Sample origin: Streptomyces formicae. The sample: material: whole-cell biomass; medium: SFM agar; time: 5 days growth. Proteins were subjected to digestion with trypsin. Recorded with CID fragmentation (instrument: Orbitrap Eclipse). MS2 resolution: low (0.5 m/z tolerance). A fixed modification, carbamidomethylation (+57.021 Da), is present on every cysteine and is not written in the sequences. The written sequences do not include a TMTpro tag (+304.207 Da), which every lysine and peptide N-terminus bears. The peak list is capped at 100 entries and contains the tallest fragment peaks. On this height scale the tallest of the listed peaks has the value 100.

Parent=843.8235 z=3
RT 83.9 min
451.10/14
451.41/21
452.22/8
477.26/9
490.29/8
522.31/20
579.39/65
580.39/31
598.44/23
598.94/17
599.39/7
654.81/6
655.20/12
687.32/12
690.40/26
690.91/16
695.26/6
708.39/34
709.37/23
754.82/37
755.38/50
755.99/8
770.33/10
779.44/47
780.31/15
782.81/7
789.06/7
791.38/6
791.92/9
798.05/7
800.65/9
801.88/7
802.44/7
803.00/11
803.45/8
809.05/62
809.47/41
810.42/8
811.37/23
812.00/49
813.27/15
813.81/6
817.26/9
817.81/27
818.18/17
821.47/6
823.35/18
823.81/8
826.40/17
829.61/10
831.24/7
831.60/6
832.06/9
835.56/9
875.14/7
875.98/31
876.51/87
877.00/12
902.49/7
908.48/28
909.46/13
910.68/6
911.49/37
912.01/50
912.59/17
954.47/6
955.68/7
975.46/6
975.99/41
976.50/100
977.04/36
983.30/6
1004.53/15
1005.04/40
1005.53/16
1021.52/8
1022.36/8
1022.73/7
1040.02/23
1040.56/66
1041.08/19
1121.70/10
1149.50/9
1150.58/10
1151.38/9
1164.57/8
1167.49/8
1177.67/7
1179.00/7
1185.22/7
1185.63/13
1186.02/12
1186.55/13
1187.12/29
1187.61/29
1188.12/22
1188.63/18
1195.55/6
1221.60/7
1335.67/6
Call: KLETDLAELEAEGAK, very high
Calculated mass: 2528.4519 Da
Explained intensity: 40%
Bond coverage: 11 of 14
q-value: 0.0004
Taxon: Streptomyces formicae
Neutral mass: 2528.449 Da
Order not fixed by the main ion series: K1-E3, T4-D5
Annotation: 976.50 [b12++] | 1040.56 [b14++] | 579.39 [y3] | 912.01 [b11++] | 755.38 [b8++] | 779.44 [y5] | 1005.04 [b13++] | 708.39 [y4] | 875.98 [b10++] | 580.39 [y3 isotope] | 908.48 [y6] | 690.40 [b7++ or y4-H2O] | 598.44 [b5++] | 811.37 [b9++] | 451.41 [y1] | 522.31 [y2] | 780.31 [y5 isotope] | 909.46 [y6 isotope] | 1150.58 [y8] | 1151.38 [y8 isotope] | 452.22 [y1 isotope] | 490.29 [b3++] | 1021.52 [y7] | 1221.60 [y9] | 1177.67 [b5-H2O] | 1195.55 [b5]